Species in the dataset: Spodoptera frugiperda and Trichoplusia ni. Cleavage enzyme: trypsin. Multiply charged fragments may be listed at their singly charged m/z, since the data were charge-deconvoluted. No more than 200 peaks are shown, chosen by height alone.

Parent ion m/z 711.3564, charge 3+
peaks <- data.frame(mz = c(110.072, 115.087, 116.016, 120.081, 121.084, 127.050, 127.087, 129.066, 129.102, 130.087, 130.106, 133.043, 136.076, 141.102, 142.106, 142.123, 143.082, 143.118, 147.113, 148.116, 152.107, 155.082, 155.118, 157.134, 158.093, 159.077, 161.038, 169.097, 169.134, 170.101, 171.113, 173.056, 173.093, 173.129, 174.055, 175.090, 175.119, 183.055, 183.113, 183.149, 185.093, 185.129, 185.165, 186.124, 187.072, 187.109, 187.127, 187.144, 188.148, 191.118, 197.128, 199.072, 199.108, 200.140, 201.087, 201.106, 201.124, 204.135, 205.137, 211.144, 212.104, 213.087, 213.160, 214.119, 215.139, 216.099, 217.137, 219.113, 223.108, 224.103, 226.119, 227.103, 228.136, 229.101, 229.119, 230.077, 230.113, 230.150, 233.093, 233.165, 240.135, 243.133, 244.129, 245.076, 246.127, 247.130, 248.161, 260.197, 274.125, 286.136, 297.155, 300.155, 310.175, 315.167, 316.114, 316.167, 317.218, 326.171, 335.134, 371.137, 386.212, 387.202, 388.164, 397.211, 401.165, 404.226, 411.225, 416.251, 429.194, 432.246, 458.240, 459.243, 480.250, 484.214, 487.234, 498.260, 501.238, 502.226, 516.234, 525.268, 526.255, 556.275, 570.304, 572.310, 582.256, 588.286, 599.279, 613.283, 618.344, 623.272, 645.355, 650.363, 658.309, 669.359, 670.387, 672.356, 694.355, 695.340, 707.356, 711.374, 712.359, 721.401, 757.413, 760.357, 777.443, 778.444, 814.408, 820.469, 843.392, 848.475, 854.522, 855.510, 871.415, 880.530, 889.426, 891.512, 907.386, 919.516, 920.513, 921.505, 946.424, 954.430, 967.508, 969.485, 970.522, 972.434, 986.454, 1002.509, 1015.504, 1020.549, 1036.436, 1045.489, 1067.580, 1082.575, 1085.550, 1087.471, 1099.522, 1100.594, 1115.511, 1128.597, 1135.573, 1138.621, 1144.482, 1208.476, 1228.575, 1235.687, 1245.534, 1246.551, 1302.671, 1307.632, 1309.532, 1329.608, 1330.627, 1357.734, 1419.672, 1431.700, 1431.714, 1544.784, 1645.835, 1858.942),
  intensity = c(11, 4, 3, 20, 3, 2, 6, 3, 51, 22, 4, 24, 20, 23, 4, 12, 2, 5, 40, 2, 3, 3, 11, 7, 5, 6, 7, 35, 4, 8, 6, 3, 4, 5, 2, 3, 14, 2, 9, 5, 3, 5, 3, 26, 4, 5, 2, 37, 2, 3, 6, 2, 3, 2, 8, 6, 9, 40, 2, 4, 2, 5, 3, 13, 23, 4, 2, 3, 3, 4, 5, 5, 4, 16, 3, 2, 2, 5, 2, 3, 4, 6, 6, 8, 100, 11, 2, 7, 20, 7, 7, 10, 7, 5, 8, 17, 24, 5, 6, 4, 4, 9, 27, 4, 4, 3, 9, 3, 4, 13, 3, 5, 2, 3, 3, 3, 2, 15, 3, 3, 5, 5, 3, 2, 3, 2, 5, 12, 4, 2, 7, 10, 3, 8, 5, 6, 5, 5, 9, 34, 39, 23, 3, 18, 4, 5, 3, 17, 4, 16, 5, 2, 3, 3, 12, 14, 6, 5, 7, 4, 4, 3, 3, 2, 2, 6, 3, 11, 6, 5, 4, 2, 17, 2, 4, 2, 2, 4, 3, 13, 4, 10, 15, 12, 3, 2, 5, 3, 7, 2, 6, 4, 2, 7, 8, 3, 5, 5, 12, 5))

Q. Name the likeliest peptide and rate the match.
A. C[+57.0215]LNVTLEGDKIEDNVDIGK - secure

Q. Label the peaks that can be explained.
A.
y1-H2O 129.102
y1-NH3 130.087
y1-H2O iso1 130.106
a1 133.043
y1 147.113
y1 iso1 148.116
y2-H2O 186.124
y2-NH3 187.109
y2-H2O iso1 187.127
y2 204.135
y2 iso1 205.137
a2 246.127
a2 iso1 247.130
b2 274.125
internal-DIG 286.136
internal-NVT-H2O 297.155
internal-LEG 300.155
internal-NVT 315.167
y3 317.218
b3-NH3 371.137
b3 388.164
y4 432.246
a4 459.243
b4 487.234
b5 588.286
y6 645.355
y13-H2O²⁺ 707.356
y15-H2O²⁺ 814.408
y8-H2O 871.415
y8 889.426
y9 1002.509
y13 1431.714
y14 1544.784
y15 1645.835
y17 1858.942

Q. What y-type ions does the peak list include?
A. y1, y2, y3, y4, y6, y8, y9, y13, y14, y15 and y17.

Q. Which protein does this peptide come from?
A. SFRICE_007288 (LOC118263283, A0A2H1V2J8, Spodoptera frugiperda), residues 8 to 26; the same sequence is also encoded elsewhere (other genes: 1).